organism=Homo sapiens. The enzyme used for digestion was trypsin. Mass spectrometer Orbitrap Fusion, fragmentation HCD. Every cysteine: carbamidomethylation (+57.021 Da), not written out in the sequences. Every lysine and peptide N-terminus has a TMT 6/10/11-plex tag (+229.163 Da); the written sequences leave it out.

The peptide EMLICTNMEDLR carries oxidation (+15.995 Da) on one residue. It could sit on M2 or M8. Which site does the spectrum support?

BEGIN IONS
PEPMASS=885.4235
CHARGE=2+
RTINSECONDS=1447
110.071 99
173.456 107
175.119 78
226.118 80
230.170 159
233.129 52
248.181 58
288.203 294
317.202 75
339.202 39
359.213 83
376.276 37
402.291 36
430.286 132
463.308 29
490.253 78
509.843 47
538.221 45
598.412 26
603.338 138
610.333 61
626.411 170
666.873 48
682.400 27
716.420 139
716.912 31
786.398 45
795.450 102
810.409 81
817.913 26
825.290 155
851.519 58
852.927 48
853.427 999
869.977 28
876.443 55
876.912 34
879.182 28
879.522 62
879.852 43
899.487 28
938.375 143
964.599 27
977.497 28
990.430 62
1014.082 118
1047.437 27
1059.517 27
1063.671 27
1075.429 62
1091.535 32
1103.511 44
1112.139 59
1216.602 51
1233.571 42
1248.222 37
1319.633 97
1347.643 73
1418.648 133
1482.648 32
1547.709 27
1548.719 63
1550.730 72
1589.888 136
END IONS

The modification is assigned to M8: EMLICTNM(ox)EDLR. With the modification on M8 there is a fit to b2 at 490.253, b3 at 603.338 and b4 at 716.420; with it on M2 there is not.

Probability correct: 99%
Peak labels: 175.119 (y1), 288.203 (y2), 359.213 (b1), 490.253 (b2), 603.338 (b3), 716.420 (b4), 876.443 (b5), 977.497 (b6), 1091.535 (b7), 1482.648 (b10), 990.430 (y8-CH4SO), 1103.511 (y9-CH4SO), 1216.602 (y10-CH4SO), 1347.643 (y11-CH4SO), 1418.648 (b10-CH4SO), 853.427 (parent-CH4SO^2+), 876.912 (parent-NH3^2+), 230.170 (tag ion)